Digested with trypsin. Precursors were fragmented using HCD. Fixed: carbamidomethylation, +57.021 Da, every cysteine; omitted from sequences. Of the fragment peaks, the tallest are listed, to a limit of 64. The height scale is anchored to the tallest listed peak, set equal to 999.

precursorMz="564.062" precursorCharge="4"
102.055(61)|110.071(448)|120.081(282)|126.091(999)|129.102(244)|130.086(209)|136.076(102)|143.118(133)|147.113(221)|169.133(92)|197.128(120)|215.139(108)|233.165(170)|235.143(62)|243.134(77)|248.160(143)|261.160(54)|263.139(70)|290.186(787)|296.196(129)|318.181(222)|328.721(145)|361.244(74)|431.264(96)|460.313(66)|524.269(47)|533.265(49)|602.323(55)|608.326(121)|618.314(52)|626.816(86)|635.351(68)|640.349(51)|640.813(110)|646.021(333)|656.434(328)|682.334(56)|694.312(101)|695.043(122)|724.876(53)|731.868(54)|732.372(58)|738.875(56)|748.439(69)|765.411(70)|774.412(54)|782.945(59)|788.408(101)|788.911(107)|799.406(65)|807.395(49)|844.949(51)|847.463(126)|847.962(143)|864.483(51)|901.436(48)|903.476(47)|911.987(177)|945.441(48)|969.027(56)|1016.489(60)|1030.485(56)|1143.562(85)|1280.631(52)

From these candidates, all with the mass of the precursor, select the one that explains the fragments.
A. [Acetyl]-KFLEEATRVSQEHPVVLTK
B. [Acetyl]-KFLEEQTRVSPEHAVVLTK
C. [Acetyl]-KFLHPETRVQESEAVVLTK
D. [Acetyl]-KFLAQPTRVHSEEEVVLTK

Option A: [Acetyl]-KFLEEATRVSQEHPVVLTK.

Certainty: 0.98
Matched peaks: {"immonium E": 102.055, "immonium H": 110.071, "immonium F": 120.081, "y1-H2O": 129.102, "y1-NH3": 130.086, "a1": 143.118, "y1": 147.113, "int(PV-CO)": 169.133, "int(PV)": 197.128, "int(LT)": 215.139, "int(FL-CO)": 233.165, "int(LE)": 243.134, "y2": 248.160, "int(FL)": 261.160, "a2": 290.186, "int(PVV)": 296.196, "b2": 318.181, "y6^2": 328.721, "y3": 361.244, "b3": 431.264, "y4": 460.313, "b13^3": 533.265, "b10^2": 602.323, "y16^3": 608.326, "y17^3": 646.021, "y6": 656.434, "y18^3": 695.043, "y14^2": 782.945, "b13^2": 799.406, "y15^2": 847.463, "y15^2 13C": 847.962, "y16-NH3^2": 903.476, "y16^2": 911.987}